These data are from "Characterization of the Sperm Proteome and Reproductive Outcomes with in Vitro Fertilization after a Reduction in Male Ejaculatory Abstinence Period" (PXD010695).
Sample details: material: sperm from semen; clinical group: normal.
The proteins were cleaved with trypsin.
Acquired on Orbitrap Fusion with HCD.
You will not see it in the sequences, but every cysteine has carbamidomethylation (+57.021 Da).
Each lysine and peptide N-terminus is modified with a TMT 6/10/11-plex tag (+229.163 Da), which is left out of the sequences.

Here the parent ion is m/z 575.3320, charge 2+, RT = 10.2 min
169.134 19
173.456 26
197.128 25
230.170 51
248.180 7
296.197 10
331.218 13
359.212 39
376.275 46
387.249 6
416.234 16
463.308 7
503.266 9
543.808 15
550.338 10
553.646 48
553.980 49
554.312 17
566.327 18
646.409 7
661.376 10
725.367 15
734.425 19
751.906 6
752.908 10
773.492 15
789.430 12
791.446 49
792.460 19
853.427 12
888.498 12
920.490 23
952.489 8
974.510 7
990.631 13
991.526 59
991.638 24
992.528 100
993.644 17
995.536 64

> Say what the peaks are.
cleaved tag at 230.17, a1+ at 331.22, b1+ at 359.21, y1+ at 376.28, b2+ at 416.23, y2+ at 463.31, y3+ at 550.34, p-H2O++ at 566.33, y5+ at 734.43, y6+ at 791.45

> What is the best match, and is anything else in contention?
EGPSSSK (prob. 99%)

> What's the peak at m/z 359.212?
The m/z 359.212 peak is b1+, meaning the first residue (E), charge 1+.

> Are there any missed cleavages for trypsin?
No missed cleavages.